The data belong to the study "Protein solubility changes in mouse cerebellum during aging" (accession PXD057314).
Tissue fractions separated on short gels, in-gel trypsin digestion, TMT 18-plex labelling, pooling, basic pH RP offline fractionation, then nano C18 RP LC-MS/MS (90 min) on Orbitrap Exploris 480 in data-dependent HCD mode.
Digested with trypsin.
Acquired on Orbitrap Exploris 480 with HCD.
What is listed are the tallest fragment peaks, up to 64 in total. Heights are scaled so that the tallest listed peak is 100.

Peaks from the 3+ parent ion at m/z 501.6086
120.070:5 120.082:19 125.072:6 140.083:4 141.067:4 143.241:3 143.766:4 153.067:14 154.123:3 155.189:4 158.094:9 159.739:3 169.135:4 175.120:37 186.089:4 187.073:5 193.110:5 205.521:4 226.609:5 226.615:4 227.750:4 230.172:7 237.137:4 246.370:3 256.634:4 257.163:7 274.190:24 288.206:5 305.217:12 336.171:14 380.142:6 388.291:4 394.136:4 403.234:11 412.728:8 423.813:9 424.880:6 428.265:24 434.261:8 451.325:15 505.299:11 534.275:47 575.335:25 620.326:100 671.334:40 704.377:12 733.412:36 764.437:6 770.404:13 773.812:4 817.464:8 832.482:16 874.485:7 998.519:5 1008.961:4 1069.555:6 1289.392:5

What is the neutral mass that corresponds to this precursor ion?
Neutral mass = 3 × (m/z − 1.00728) = 1501.804 Da.

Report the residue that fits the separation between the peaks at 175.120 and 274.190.
Taking the difference yields 99.070, in agreement with valine (V), residue mass 99.068.

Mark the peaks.
| m/z | ion |
|---|---|
| 175.120 | y1 |
| 274.190 | y2 |
| 403.234 | y3 |
| 534.275 | y4 |
| 671.334 | y5 |
| 336.171 | y5++ |
| 770.404 | y6 |
| 998.519 | y8 |
| 1069.555 | y9 |
| 434.261 | b1 |
| 505.299 | b2 |
| 620.326 | b3 |
| 733.412 | b4 |
| 832.482 | b5 |
| 158.094 | y1-NH3 |
| 257.163 | y2-NH3 |
| 187.073 | internal-AD |
| 237.137 | internal-VH |
| 305.217 | intact tag |

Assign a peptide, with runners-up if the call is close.
#1 (tmtpro)-EADLVHMEVR, probability 99%

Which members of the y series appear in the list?
y1, y2, y3, y4, y5, y6, y8 and y9.

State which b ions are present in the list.
b1, b2, b3, b4 and b5.